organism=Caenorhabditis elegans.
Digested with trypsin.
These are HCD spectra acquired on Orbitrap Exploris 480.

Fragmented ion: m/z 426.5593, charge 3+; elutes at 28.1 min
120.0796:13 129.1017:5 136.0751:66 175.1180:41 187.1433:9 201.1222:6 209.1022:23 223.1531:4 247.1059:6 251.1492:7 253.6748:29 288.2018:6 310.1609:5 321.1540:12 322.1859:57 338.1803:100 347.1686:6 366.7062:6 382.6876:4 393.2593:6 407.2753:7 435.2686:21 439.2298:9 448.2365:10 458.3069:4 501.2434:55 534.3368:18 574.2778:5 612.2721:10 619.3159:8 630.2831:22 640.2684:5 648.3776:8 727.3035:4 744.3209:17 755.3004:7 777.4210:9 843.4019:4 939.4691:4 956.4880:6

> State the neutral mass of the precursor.
Result 1276.656 Da; calc: (m/z − 1.00728) × 3.

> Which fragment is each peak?
175.1180 → y1 +R
338.1803 → y2 +Y
501.2434 → y3 +Y
630.2831 → y4 +E
744.3209 → y5 +N
843.4019 → y6 +V
322.1859 → b3 +LAH
435.2686 → b4 +L
534.3368 → b5 +V
648.3776 → b6 +N
777.4210 → b7 +E
321.1540 → y2-NH3
612.2721 → y4-H2O
727.3035 → y5-NH3
574.2778 → y9-NH3++
407.2753 → a4
209.1022 → AH internal
223.1531 → HL-CO internal
251.1492 → HL internal
136.0751 → Imm-Y

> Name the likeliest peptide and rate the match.
LAHLVNEYYR, 99%

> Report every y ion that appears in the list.
y1, y2, y3, y4, y5 and y6.

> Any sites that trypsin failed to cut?
There are none.